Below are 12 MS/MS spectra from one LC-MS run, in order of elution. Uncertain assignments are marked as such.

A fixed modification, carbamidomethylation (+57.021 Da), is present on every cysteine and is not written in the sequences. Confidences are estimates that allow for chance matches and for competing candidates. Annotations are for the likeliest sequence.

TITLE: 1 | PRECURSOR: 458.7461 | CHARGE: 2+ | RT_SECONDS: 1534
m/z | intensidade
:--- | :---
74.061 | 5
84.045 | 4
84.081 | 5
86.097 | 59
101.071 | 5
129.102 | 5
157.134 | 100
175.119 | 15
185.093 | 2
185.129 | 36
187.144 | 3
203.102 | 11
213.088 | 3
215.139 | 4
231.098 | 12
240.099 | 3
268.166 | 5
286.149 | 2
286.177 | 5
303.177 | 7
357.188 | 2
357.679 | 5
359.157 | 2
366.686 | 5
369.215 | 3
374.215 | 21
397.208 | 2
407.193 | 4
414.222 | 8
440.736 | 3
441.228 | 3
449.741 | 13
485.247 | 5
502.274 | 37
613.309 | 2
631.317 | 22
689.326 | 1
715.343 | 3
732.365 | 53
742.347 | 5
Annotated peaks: 175.119 y1; 303.177 y2; 374.215 y3; 502.274 y4; 631.317 y5; 732.365 y6; 366.686 y6^2; 185.129 b2; 286.177 b3; 286.149 y2-NH3; 357.188 y3-NH3; 485.247 y4-NH3; 613.309 y5-H2O; 715.343 y6-NH3; 357.679 y6-H2O^2; 414.222 y7-H2O^2; 268.166 b3-H2O; 397.208 b4-H2O; 157.134 a2; 449.741 precursor-H2O^2; 187.144 LT-CO internal; 203.102 TE-CO internal; 213.088 TE-H2O internal; 215.139 LT internal; 231.098 TE internal; 359.157 TEQ internal; 74.061 immonium T; 84.045 immonium E-H2O; 86.097 immonium L/I; 101.071 immonium Q
Matches:
1. ALTEQAQR (confidence 99%)
Precursor error: +0.3 ppm | Observed mass: 915.478 Da | Residues whose order the peaks leave open: A1-L2

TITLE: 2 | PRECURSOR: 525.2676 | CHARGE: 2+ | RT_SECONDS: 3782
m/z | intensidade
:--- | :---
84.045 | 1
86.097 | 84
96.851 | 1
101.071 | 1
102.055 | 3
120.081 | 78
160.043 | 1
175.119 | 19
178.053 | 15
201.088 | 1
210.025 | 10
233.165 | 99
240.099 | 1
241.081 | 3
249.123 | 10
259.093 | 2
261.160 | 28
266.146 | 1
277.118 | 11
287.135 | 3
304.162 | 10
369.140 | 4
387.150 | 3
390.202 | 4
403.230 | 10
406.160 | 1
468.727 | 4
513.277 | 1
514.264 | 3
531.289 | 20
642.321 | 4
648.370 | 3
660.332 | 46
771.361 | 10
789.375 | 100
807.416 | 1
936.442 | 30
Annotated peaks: 175.119 y1; 304.162 y2; 403.230 y3; 531.289 y4; 266.146 y4^2; 660.332 y5; 789.375 y6; 936.442 y7; 468.727 y7^2; 261.160 b2; 390.202 b3; 287.135 y2-NH3; 513.277 y4-H2O; 514.264 y4-NH3; 642.321 y5-H2O; 771.361 y6-H2O; 233.165 a2; 241.081 EE-H2O internal; 249.123 FE-CO internal; 259.093 EE internal; 277.118 FE internal; 369.140 EEQ-H2O internal; 387.150 EEQ internal; 406.160 FEE internal; 84.045 immonium E-H2O; 86.097 immonium L/I; 101.071 immonium Q; 102.055 immonium E; 120.081 immonium F
Matches:
1. LFEEQVER (confidence 99%)
Precursor error: +1.6 ppm | Observed mass: 1048.521 Da | Residues whose order the peaks leave open: none

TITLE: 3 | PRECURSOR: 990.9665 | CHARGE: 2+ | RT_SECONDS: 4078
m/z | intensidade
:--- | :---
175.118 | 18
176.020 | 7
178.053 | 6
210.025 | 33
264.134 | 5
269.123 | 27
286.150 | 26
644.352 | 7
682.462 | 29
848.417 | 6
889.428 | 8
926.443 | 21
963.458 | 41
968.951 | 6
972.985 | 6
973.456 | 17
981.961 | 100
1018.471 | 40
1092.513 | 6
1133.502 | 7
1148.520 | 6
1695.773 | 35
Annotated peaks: 175.118 y1; 889.428 y7; 1018.471 y8; 1133.502 y9; 1695.773 y15; 926.443 y16^2; 286.150 b2; 963.458 b9; 1092.513 b10; 269.123 b2-NH3; 981.961 precursor-H2O^2
Matches:
1. ERPVATGHDEQSWAQNR (confidence 90%)
Precursor error: -0.7 ppm | Observed mass: 1979.918 Da | Residues whose order the peaks leave open: P3-H8, Q11-N16

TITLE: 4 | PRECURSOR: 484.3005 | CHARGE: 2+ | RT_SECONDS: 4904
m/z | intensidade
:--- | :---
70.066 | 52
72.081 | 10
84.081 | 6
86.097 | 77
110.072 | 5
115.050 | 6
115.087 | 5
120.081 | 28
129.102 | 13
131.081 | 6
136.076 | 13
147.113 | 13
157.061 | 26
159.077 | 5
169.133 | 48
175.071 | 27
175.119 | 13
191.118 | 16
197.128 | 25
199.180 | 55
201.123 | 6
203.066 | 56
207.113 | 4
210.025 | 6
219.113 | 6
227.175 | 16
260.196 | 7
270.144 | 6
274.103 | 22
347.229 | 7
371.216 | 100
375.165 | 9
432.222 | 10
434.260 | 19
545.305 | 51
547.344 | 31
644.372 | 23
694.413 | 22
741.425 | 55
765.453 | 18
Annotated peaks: 175.119 y1; 432.222 y3; 545.305 y4; 644.372 y5; 741.425 y6; 371.216 y6^2; 227.175 b2; 199.180 a2; 169.133 PV-CO internal; 197.128 PV internal; 70.066 immonium P; 72.081 immonium V; 86.097 immonium L/I
Matches:
1. LLPVLQER (confidence 99%)
Precursor error: +0.2 ppm | Observed mass: 966.586 Da | Residues whose order the peaks leave open: Q6-E7
Probable second peptide in the scan: SDAFLSSIK [z=2] - 147.113 y1; 203.066 b2; 260.196 y2; 274.103 b3; 347.229 y3; 434.260 y4; 547.344 y5; 694.413 y6; 765.453 y7

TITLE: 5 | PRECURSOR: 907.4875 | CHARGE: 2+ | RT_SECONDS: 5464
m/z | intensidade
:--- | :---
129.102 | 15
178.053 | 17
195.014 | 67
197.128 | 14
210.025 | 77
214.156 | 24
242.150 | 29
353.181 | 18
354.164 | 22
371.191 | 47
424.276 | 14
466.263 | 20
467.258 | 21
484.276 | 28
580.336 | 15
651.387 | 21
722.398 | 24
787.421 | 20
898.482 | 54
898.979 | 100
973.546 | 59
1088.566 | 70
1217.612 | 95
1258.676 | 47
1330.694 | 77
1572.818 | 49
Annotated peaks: 973.546 y9; 1088.566 y10; 1217.612 y11; 1330.694 y12; 722.398 y13^2; 1572.818 y14; 242.150 b2; 371.191 b3; 484.276 b4; 353.181 b3-H2O; 354.164 b3-NH3; 466.263 b4-H2O; 580.336 b5-NH3; 214.156 a2; 898.482 precursor-H2O^2; 898.979 precursor-NH3^2
Matches:
1. QIELIEDGGKVVQETR (confidence 90%)
Precursor error: +1.3 ppm | Observed mass: 1812.960 Da | Residues whose order the peaks leave open: Q1-I2, G8-R16

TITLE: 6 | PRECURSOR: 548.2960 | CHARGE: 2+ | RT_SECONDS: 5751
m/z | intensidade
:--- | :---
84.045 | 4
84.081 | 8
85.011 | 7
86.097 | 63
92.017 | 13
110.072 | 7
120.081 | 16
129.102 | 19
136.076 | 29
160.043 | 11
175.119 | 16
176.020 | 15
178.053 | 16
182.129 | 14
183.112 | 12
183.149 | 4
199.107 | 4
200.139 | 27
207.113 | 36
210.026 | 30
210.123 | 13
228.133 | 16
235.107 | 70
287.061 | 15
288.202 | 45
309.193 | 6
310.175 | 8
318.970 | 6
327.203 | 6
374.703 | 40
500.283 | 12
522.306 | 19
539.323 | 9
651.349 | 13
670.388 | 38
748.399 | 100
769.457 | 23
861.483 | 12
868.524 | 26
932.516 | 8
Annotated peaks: 175.119 y1; 522.306 y4; 651.349 y5; 748.399 y6; 374.703 y6^2; 861.483 y7; 932.516 y8; 235.107 b2; 207.113 a2; 84.045 immonium E-H2O; 86.097 immonium L/I; 136.076 immonium Y
Matches:
1. YALPEALYR (confidence 99%)
Precursor error: +1.3 ppm | Observed mass: 1094.577 Da | Residues whose order the peaks leave open: A6-Y8
Probable second peptide in the scan: QVVVGLPDIR [z=2] - 228.133 b2; 288.202 y2; 327.203 b3; 500.283 y4; 670.388 y6; 769.457 y7; 868.524 y8

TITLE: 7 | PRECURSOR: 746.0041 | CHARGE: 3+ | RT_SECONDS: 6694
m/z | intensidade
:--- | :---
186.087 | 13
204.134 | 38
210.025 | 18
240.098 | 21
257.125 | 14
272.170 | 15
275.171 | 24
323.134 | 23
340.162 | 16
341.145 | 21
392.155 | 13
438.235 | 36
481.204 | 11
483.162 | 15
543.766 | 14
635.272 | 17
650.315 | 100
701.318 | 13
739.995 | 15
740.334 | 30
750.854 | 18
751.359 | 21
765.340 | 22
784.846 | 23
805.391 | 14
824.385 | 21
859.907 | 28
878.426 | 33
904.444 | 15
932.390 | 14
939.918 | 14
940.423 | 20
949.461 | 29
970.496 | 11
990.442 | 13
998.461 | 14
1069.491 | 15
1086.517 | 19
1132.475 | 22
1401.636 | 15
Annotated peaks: 204.134 y2; 275.171 y3; 438.235 y4; 650.315 y6; 765.340 y7; 878.426 y8; 949.461 y9; 1086.517 y10; 543.766 y10^2; 1401.636 y13; 701.318 y13^2; 750.854 y14^2; 824.385 y15^2; 859.907 y16^2; 939.918 y17^2; 990.442 y18^2; 186.087 b2; 257.125 b3; 1069.491 y10-NH3; 240.098 b3-NH3; 340.162 b4-H2O; 341.145 b4-NH3; 932.390 b9-H2O; 1132.475 b11-H2O; 635.272 b12-H2O^2; 784.846 b15-H2O^2; 739.995 precursor-H2O^3; 740.334 precursor-NH3^3; 751.359 y14^2+i; 940.423 y17^2+i
Matches:
1. QGATCAFVDAEHALDPDYAGK (confidence 99%)
Precursor error: +0.1 ppm | Observed mass: 2234.990 Da | Residues whose order the peaks leave open: Q1-G2, D9-E11, P16-D17, G20-K21

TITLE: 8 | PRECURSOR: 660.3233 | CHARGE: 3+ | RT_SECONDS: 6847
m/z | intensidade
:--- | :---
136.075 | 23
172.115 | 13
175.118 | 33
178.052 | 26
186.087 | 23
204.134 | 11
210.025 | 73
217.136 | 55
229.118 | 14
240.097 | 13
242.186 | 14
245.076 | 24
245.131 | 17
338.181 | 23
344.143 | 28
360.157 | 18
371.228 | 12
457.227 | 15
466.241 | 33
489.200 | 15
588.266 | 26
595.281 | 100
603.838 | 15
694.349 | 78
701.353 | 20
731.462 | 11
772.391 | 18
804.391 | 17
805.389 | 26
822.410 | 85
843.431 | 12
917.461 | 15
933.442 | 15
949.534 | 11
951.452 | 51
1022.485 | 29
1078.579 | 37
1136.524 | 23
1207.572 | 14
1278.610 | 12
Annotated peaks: 175.118 y1; 338.181 y2; 466.241 y3; 595.281 y4; 694.349 y5; 822.410 y6; 951.452 y7; 1022.485 y8; 1136.524 y9; 1207.572 y10; 1278.610 y11; 245.131 b2; 360.157 b3; 489.200 b4; 588.266 b5; 701.353 b6; 772.391 b7; 843.431 b8; 804.391 y6-H2O; 805.389 y6-NH3; 933.442 y7-H2O; 217.136 a2; 186.087 AN internal; 229.118 LD internal; 245.076 DE internal; 344.143 DEV internal; 457.227 LDEV internal; 136.075 immonium Y
Matches:
1. MLDEVLAANAEQVEQYR (confidence 99%)
Precursor error: +0.7 ppm | Observed mass: 1977.948 Da | Residues whose order the peaks leave open: M1-L2

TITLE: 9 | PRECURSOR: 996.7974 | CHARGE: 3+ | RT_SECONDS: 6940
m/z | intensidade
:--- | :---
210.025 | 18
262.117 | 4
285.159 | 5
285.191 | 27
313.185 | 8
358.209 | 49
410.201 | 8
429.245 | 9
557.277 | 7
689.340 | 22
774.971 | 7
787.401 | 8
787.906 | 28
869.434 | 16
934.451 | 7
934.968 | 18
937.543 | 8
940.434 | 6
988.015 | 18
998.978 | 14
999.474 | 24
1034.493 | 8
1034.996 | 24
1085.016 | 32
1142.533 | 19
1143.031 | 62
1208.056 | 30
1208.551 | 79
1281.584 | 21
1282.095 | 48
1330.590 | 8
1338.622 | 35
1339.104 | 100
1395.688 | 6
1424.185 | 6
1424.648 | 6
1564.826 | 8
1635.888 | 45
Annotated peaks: 689.340 y12^2; 787.401 y14^2; 934.451 y16^2; 998.978 y17^2; 1034.493 y18^2; 1085.016 y19^2; 1142.533 y20^2; 1208.056 y21^2; 1281.584 y22^2; 313.185 b4; 410.201 b5-NH3; 557.277 b6-NH3; 285.191 a4; 999.474 y17^2+i; 1208.551 y21^2+i; 1282.095 y22^2+i
Matches:
1. AAGINFMDTAEMYPVPPRAETYASTER (confidence 90%)
Precursor error: -3.0 ppm | Observed mass: 2987.370 Da | Residues whose order the peaks leave open: A1-I4, M12-Y13, P14-V15, P16-R27

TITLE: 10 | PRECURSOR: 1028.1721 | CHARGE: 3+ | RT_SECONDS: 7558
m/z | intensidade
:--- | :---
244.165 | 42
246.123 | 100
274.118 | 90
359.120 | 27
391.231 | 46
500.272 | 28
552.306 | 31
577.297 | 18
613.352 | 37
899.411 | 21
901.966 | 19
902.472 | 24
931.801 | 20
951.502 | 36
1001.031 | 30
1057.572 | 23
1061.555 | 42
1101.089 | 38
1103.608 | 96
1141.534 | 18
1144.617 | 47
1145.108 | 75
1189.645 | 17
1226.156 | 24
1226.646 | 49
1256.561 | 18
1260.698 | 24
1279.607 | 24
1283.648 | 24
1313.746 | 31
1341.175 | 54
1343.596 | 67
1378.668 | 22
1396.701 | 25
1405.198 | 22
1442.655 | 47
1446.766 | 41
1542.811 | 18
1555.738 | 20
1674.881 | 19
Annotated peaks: 244.165 y2; 391.231 y3; 577.297 y5; 1061.555 y10; 1189.645 y11; 1260.698 y12; 1446.766 y14; 901.966 y17^2; 951.502 y18^2; 1001.031 y19^2; 1057.572 y20^2; 1101.089 y21^2; 1144.617 y22^2; 1226.156 y23^2; 1283.648 y24^2; 1341.175 y25^2; 1405.198 y26^2; 274.118 b2; 1542.811 y15-NH3; 1396.701 y26-NH3^2; 246.123 a2; 359.120 QDD internal; 902.472 y17^2+i
Matches:
1. SWQDDYSSLVVENLGEAKGTNVLADFPK (confidence 99%)
Precursor error: +0.4 ppm | Observed mass: 3081.494 Da | Residues whose order the peaks leave open: S1-W2, E12-L14, G15-E16, G19-L23, A24-D25, P27-K28

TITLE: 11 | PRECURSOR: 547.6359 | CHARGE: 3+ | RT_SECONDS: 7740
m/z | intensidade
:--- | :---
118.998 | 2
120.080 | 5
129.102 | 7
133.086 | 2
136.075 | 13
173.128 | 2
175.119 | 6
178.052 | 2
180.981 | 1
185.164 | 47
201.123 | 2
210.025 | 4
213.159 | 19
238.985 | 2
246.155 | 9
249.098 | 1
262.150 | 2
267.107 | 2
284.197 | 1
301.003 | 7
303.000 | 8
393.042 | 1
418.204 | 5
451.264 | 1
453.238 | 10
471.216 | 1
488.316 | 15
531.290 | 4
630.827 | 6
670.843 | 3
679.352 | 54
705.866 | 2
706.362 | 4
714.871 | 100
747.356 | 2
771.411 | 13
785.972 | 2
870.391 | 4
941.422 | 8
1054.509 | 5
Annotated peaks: 175.119 y1; 262.150 y2; 488.316 y4; 630.827 y9^2; 679.352 y10^2; 453.238 y10^3; 714.871 y11^2; 771.411 y12^2; 213.159 b2; 284.197 b3; 670.843 y10-NH3^2; 705.866 y11-H2O^2; 706.362 y11-NH3^2; 185.164 a2; 173.128 LS-CO internal; 201.123 LS internal; 870.391 PWREWD internal
Matches:
1. VIAPWREWDLLSR (confidence 99%)
Precursor error: +1.5 ppm | Observed mass: 1639.886 Da | Residues whose order the peaks leave open: W5-D9

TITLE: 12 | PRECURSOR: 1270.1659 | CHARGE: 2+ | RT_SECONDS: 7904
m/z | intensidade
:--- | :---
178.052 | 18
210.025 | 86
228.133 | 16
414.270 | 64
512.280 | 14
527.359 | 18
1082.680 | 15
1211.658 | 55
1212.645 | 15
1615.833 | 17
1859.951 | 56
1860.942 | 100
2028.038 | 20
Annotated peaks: 1211.658 y10; 1615.833 y14; 1859.951 y16; 2028.038 y18; 228.133 b2; 512.280 b5; 1860.942 y16+i
Matches:
1. LNIGNPAPFGFEAPEEILQDVIR (confidence 60%)
Observed mass: 2538.317 Da

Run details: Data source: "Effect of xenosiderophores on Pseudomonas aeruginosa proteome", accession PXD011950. Biological source: Pseudomonas aeruginosa PAO1. The study asks how Pseudomonas aeruginosa changes its proteome when it senses siderophores made by other microbes (xenosiderophores). PAO1 was grown under iron starvation with or without different xenosiderophores, and cell lysates were analysed by shotgun proteomics in biological triplicates. Conditions of this sample: strain: PAO1; material: cell lysate; medium: iron-starvation medium. The enzyme used for digestion was trypsin. Spectra from Q Exactive.